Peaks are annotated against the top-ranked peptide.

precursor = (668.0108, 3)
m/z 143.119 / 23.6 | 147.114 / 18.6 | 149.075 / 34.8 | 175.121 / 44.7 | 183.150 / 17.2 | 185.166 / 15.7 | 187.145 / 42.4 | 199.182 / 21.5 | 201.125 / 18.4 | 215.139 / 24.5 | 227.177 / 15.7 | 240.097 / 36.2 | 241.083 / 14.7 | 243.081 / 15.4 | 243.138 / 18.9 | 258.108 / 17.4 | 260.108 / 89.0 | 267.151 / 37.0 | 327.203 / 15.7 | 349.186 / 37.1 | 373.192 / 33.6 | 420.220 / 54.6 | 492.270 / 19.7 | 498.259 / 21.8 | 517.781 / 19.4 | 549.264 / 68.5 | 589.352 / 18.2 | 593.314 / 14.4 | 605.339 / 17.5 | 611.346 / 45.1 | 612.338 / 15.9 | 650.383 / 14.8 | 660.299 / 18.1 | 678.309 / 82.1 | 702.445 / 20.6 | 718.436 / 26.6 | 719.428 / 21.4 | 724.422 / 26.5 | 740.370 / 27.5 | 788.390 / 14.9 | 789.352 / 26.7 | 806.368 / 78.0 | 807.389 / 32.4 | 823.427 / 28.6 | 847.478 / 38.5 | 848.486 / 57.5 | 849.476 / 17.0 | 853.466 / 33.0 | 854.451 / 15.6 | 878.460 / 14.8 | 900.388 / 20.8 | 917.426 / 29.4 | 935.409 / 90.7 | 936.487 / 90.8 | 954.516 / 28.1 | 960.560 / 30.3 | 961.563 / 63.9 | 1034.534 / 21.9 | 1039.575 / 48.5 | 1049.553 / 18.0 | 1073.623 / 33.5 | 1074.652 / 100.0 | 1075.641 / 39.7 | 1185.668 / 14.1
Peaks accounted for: 175.121 y1 +R | 349.186 y3 +SS | 420.220 y4 +A | 549.264 y5 +E | 678.309 y6 +E | 806.368 y7 +Q | 935.409 y8 +E | 611.346 b6 | 724.422 b7 +L | 853.466 b8 +E | 954.516 b9 +T | 660.299 y6-H2O | 789.352 y7-NH3 | 183.150 a2 | 498.259 int(PSLAE)
Candidate: IPSLAELETIEQEEASSR
Probability correct: 0.99
Mods: none
Precursor mass error: +10.2 ppm
Explained intensity: 32%
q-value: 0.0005
From protein: Sodium-dependent neutral amino acid transporter B(0)AT1 (SLC6A19, Q695T7)
Order taken from the database: I1-E6

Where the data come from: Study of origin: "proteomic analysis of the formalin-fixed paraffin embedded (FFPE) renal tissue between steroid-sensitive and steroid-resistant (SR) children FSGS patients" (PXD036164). The sample was obtained from Homo sapiens. The protein sample was treated with trypsin for digestion. Fragmentation was carried out by HCD, with Q Exactive HF as the instrument.